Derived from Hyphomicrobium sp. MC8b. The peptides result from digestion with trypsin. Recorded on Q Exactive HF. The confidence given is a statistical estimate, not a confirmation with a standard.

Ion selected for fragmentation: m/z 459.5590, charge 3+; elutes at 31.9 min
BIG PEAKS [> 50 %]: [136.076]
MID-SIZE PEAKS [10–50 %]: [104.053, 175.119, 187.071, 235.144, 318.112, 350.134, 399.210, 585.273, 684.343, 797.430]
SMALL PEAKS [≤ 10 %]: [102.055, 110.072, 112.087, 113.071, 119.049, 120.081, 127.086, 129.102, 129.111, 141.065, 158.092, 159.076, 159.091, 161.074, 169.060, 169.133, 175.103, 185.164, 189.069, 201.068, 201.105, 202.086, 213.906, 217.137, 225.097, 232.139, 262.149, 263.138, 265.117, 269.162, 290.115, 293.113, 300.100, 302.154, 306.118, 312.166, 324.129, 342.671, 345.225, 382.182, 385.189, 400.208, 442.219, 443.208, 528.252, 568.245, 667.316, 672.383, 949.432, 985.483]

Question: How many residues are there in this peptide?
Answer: The peptide is 12 residues long.

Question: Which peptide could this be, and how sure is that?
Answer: VYEGMIVGEHSR
Confidence: very strong, 99%

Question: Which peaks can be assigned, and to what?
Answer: y1 175.119; y2 262.149; y3 399.210; y4 528.252; y5 585.273; y6 684.343; y6++ 342.671; y7 797.430; y9 985.483; b2 263.138; y1-NH3 158.092; y3-NH3 382.182; y5-NH3 568.245; y6-NH3 667.316; a2 235.144; internal EG-CO 159.076; internal GM-CO 161.074; internal EG-H2O 169.060; internal EG 187.071; internal GM 189.069; internal HS 225.097; internal YE-CO 265.117; internal YE 293.113; internal EGM-H2O 300.100; internal GMI 302.154; internal GEH-H2O 306.118; internal EGM 318.112; internal GEH 324.129; internal YEG 350.134; imm E 102.055; imm M 104.053; imm H 110.072; imm R-NH3 112.087; imm Y 136.076

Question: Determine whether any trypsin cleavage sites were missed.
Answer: No missed sites.

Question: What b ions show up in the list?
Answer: b2.

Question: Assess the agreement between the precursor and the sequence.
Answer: From the calculated m/z, 459.5591, an error of -0.2 ppm follows.

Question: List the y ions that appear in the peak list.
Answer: y1, y2, y3, y4, y5, y6, y7 and y9.